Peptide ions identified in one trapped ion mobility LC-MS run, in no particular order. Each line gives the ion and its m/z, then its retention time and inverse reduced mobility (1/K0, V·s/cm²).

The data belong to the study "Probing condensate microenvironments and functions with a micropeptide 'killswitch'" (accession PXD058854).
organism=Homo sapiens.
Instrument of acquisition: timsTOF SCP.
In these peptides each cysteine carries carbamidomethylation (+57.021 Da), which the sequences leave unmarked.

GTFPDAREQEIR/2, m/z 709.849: 20.4 min, 1/K0 1.026
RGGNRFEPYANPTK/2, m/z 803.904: 15.8 min, 1/K0 1.042
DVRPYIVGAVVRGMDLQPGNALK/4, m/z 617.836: 49.9 min, 1/K0 0.873
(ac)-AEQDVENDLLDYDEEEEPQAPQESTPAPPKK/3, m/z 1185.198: 41.6 min, 1/K0 1.130
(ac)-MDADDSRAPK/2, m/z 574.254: 14.4 min, 1/K0 0.919
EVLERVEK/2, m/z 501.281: 15.0 min, 1/K0 0.854
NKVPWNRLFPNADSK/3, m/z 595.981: 34.4 min, 1/K0 0.864
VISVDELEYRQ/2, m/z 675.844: 34.0 min, 1/K0 0.966
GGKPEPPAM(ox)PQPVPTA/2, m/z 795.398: 21.8 min, 1/K0 1.030
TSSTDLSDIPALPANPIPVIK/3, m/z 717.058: 52.5 min, 1/K0 0.974
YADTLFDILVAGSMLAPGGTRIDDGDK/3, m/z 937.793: 62.9 min, 1/K0 1.151
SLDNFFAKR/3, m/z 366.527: 30.8 min, 1/K0 0.695
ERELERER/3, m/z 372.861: 10.6 min, 1/K0 0.690
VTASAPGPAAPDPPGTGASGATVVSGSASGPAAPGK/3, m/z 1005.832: 29.6 min, 1/K0 1.234
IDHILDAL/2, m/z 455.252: 40.4 min, 1/K0 0.797
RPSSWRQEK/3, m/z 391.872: 10.8 min, 1/K0 0.719
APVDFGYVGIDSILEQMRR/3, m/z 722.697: 58.5 min, 1/K0 0.973
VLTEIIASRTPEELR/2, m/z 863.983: 36.7 min, 1/K0 1.150
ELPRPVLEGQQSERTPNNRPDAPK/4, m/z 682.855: 21.6 min, 1/K0 0.937
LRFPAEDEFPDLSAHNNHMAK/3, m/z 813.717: 36.4 min, 1/K0 1.054
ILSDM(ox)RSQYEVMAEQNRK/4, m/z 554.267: 28.2 min, 1/K0 0.827
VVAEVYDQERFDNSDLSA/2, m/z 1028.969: 34.5 min, 1/K0 1.149
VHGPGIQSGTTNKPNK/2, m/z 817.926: 11.4 min, 1/K0 1.065
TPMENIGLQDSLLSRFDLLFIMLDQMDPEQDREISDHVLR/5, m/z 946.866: 63.8 min, 1/K0 1.061
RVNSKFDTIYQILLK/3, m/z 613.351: 45.9 min, 1/K0 0.874
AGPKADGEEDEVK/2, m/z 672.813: 11.4 min, 1/K0 0.942
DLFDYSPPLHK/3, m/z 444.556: 37.8 min, 1/K0 0.738
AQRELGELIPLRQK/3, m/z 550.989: 31.6 min, 1/K0 0.852
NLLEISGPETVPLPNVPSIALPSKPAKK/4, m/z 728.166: 51.7 min, 1/K0 0.952
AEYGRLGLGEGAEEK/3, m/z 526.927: 22.6 min, 1/K0 0.794
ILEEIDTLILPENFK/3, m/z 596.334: 56.8 min, 1/K0 0.894
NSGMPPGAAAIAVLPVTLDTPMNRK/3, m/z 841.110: 51.7 min, 1/K0 1.121
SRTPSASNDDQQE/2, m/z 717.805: 10.8 min, 1/K0 0.953
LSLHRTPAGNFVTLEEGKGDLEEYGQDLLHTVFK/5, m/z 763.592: 56.7 min, 1/K0 1.012
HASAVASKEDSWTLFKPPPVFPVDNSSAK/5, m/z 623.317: 45.0 min, 1/K0 0.930
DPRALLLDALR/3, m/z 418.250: 40.4 min, 1/K0 0.721
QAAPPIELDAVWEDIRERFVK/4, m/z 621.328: 60.1 min, 1/K0 0.864
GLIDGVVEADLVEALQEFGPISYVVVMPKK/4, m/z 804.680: 64.5 min, 1/K0 1.027
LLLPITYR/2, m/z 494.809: 43.2 min, 1/K0 0.849
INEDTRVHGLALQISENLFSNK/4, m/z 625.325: 46.5 min, 1/K0 0.900
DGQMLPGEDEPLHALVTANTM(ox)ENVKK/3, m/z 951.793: 42.5 min, 1/K0 1.140